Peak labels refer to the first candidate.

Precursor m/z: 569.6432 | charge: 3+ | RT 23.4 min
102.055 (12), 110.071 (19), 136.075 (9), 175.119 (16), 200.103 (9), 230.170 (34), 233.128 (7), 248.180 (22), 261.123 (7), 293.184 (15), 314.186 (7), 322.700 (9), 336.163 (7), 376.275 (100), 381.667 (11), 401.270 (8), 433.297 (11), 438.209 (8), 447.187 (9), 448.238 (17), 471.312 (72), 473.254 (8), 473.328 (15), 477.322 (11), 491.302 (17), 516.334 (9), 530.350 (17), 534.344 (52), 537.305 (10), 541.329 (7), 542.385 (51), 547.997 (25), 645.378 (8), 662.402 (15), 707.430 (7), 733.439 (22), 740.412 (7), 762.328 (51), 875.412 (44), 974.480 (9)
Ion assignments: 376.28 is y1; 534.34 is y3; 762.33 is b5; 875.41 is b6; 230.17 is tag ion; 733.44 is y5; 662.40 is y4; 102.06 is Imm-E; 477.32 is y2; 974.48 is b7; 200.10 is int. AQ; 322.70 is y4-H2O(2+); 516.33 is y3-H2O; 645.38 is y4-NH3; 473.25 is b3
Peptide call: [TMT6plex]-GGEC[Carbamidomethyl]ELVAQGTK[TMT6plex]
Certainty: very strong
Formula: C66[13C]8H125N17[15N]2O24S | Share of listed intensity explained: 49% | Bonds covered: 8 of 11 | Protein: Chemotaxis protein (DQK91_12130, A0A6P1ZGZ8)

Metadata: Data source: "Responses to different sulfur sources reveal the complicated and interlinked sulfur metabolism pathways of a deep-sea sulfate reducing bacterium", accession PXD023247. Sample organism: Oceanidesulfovibrio marinus. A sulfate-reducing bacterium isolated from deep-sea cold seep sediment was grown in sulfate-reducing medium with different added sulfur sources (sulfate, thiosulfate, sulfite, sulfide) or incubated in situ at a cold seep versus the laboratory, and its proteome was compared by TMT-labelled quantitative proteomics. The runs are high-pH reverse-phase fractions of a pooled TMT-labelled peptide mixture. Sample conditions: run type: fraction series; strain: CS1; material: cells. Protease used: trypsin. Acquisition details: instrument Q Exactive Plus, fragmentation HCD.